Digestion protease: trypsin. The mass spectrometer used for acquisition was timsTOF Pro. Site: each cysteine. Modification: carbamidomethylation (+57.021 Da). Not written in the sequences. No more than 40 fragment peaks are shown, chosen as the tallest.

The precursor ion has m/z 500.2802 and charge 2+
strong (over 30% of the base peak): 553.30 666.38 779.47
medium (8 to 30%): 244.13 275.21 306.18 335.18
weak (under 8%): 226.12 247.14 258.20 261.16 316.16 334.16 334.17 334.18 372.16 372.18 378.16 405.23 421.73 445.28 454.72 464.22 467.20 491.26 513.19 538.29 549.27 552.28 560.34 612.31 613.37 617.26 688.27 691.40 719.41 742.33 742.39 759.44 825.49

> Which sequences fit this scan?
GYLIYDKK (confidence 0.99)

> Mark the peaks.
244.13 is DK internal, 275.21 is y2, 306.18 is a3, 316.16 is b3-H2O, 334.18 is b3, 553.30 is y4, 666.38 is y5, 779.47 is y6